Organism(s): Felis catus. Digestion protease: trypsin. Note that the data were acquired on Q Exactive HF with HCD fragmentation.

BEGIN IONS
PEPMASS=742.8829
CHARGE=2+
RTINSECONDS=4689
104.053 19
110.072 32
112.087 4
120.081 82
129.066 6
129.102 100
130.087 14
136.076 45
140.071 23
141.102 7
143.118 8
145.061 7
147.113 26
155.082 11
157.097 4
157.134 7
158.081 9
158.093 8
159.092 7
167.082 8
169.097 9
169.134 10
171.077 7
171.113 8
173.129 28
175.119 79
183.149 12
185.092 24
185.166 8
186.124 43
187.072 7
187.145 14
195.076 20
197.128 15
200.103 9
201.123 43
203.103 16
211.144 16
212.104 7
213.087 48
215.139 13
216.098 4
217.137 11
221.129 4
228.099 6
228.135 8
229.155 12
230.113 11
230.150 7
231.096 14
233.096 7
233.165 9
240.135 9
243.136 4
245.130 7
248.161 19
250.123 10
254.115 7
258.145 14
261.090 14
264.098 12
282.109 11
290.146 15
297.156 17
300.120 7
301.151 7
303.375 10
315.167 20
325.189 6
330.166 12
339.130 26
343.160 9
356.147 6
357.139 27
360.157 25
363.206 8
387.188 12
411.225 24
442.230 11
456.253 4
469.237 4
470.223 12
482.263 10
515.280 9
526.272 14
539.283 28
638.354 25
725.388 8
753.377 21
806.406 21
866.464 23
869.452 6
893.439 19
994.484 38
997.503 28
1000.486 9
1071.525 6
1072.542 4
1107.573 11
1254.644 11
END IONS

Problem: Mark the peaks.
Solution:
147.113  y(1)
248.161  y(2)
411.225  y(3)
482.263  y(4)
539.283  y(5)
638.354  y(6)
753.377  y(7)
866.464  y(8)
997.503  y(9)
1254.644  y(12)
231.096  b(2)
129.102  y(1)-H2O
130.087  y(1)-NH3
230.150  y(2)-H2O
213.087  b(2)-H2O
300.120  b(3)-H2O
357.139  b(4)-H2O
470.223  b(5)-H2O
203.103  a(2)
228.135  internal-VGA
240.135  internal-SGL-H2O
258.145  internal-SGL
343.160  internal-DVGA
360.157  internal-MLD
104.053  immonium M
136.076  immonium Y

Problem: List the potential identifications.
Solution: ETSGLMLDVGAYTK
How sure: 0.99

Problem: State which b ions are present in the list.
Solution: b2.

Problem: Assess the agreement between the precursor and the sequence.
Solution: Taking 742.8687 as the calculated m/z, the error equals +19.1 ppm.

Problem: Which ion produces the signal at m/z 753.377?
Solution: Identity of m/z 753.377: y(7) - the last 7 residues (DVGAYTK), charge 1+.

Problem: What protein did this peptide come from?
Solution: Phospholysine phosphohistidine inorganic pyrophosphate phosphatase (LHPP, A0ABI7WQA4), residues 161 to 174.